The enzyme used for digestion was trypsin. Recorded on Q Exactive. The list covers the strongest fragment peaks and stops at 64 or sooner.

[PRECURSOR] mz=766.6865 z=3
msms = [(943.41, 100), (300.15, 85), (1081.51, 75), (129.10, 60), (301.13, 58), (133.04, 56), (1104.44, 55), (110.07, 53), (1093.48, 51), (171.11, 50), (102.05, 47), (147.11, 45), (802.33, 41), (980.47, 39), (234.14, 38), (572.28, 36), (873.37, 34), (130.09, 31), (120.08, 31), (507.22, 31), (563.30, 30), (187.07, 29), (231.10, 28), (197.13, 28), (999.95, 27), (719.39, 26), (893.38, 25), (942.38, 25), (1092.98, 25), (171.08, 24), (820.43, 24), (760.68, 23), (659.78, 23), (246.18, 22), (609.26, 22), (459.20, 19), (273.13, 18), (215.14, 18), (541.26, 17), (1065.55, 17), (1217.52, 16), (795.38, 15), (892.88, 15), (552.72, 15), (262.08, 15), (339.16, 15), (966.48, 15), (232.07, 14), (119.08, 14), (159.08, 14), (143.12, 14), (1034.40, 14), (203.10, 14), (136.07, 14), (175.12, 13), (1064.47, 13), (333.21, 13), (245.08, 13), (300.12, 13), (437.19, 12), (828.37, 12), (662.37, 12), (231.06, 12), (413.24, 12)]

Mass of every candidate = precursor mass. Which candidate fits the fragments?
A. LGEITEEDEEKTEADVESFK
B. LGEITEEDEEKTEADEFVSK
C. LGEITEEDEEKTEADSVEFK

B. Ion matches (b and y): 11 for A, 13 for B and 11 for C.

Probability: 99%
Ions assigned: 102.05 [imm. E], 120.08 [imm. F], 129.10 [y1-H2O], 130.09 [y1-NH3], 143.12 [a2], 147.11 [y1], 171.11 [b2], 234.14 [y2], 300.15 [b3], 333.21 [y3], 413.24 [b4], 760.68 [p-H2O^3], 795.38 [y7], 828.37 [y14^2], 892.88 [y15^2], 893.38 [y15^2 iso1], 943.41 [y16^2], 999.95 [y17^2], 1064.47 [y18^2], 1092.98 [y19^2], 1093.48 [y19^2 iso1]